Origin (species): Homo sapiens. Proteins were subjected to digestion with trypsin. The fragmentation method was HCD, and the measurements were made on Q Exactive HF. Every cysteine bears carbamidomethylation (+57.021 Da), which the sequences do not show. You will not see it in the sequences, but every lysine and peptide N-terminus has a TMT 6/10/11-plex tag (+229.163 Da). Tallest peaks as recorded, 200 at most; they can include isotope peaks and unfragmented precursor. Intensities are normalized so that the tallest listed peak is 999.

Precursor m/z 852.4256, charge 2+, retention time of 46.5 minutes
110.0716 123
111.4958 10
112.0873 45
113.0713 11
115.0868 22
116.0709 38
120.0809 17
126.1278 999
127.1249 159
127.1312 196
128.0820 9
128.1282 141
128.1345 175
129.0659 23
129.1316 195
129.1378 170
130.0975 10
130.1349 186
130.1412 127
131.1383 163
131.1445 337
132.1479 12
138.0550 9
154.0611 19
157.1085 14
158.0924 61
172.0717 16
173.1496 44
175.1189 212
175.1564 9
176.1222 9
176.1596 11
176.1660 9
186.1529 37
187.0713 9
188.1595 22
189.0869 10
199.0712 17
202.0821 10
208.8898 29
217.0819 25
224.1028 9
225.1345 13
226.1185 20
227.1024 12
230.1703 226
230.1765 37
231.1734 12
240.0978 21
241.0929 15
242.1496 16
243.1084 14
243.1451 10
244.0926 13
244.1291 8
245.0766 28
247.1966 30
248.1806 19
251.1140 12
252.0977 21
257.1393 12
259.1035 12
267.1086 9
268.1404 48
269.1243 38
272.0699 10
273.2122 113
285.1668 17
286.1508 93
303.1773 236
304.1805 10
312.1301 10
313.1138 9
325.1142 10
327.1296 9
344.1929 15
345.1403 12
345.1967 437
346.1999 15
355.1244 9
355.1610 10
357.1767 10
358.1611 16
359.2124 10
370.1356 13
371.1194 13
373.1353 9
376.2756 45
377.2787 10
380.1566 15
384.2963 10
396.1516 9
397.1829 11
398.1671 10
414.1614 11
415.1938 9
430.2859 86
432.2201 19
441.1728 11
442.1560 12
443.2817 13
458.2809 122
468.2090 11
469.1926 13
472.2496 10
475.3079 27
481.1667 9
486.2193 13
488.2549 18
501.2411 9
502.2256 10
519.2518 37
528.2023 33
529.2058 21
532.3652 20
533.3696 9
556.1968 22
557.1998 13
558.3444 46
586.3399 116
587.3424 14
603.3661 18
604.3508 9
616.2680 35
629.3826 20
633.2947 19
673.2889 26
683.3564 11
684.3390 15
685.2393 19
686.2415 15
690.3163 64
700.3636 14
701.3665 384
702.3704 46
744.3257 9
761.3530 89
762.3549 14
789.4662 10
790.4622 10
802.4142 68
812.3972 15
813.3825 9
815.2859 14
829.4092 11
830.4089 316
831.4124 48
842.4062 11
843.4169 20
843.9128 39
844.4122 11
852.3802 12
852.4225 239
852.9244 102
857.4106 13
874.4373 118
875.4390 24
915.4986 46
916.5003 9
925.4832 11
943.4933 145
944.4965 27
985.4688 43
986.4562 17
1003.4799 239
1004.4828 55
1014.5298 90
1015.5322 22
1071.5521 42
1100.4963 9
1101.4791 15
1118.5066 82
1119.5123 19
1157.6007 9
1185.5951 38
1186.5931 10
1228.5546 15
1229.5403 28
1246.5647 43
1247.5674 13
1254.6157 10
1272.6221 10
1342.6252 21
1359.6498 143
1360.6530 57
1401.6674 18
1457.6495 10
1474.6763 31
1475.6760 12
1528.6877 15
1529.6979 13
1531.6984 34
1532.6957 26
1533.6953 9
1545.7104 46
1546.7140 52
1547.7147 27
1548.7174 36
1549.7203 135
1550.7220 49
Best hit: DLQDELAGNSEQR
Confidence: 99%
Other possibilities: none found
PTMs: only the fixed ones
Formula: C66[13C]4H115N20[15N]O28
Calculated monoisotopic mass: 1702.8325 Da
Precursor mass error: +2.4 ppm
Share of listed intensity explained: 80%
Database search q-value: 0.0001
Protein: Structural maintenance of chromosomes protein 3 (SMC3, Q9UQE7)
Position in protein: 311-323
Residues whose order the peaks leave open: none
Fragment matches: 112.09 (imm R-17), 126.13 (tag reporter), 127.12 (tag reporter), 127.13 (tag reporter), 128.13 (tag reporter), 128.13 (tag reporter), 129.07 (int(AG)), 129.13 (tag reporter), 129.14 (tag reporter), 130.13 (tag reporter), 130.14 (tag reporter), 131.14 (tag reporter), 131.14 (tag reporter), 132.15 (tag reporter+i), 157.11 (y1-18), 158.09 (y1-17), 172.07 (int(GN)), 175.12 (y1), 176.12 (y1+i), 189.09 (int(SE-28)), 199.07 (int(SE-18)), 202.08 (int(NS)), 217.08 (int(SE)), 230.17 (tag ion), 231.17 (tag ion+i), 241.09 (int(GNS-18)), 242.15 (int(LQ)), 243.11 (int(AGN)), 244.09 (int(QD)), 245.08 (int(DE)), 259.10 (int(GNS)), 285.17 (y2-18), 286.15 (y2-17), 303.18 (y2), 304.18 (y2+i), 327.13 (int(SEQ-18)), 345.14 (int(SEQ)), 345.20 (b1), 346.20 (b1+i), 355.12 (int(QDE-18)), 357.18 (int(LQD)), 358.16 (int(DEL)), 373.14 (int(QDE)), 415.19 (y3-17), 430.29 (a2), 432.22 (y3), 458.28 (b2), 486.22 (int(LQDE)), 501.24 (y4-18), 502.23 (y4-17), 519.25 (y4), 558.34 (a3), 586.34 (b3), 587.34 (b3+i), 616.27 (y5-17), 633.29 (y5), 673.29 (y6-17), 683.36 (b4-18), 684.34 (b4-17), 690.32 (y6), 701.37 (b4), 702.37 (b4+i), 744.33 (y7-17), 761.35 (y7), 762.35 (y7+i), 802.41 (a5), 812.40 (b5-18), 813.38 (b5-17), 830.41 (b5), 831.41 (b5+i), 843.42 (precursor-18^2), 843.91 (precursor-17^2), 844.41 (precursor-17^2+i), 852.42 (precursor^2), 852.92 (precursor^2+i), 857.41 (y8-17), 874.44 (y8), 875.44 (y8+i), 915.50 (a6), 916.50 (a6+i), 925.48 (b6-18), 943.49 (b6), 944.50 (b6+i), 985.47 (y9-18), 986.46 (y9-17), 1003.48 (y9), 1004.48 (y9+i), 1014.53 (b7), 1015.53 (b7+i), 1071.55 (b8), 1100.50 (y10-18), 1101.48 (y10-17), 1118.51 (y10), 1119.51 (y10+i), 1157.60 (a9), 1185.60 (b9), 1186.59 (b9+i), 1228.55 (y11-18), 1229.54 (y11-17), 1246.56 (y11), 1247.57 (y11+i), 1254.62 (b10-18), 1272.62 (b10), 1342.63 (y12-17), 1359.65 (y12), 1360.65 (y12+i), 1401.67 (b11)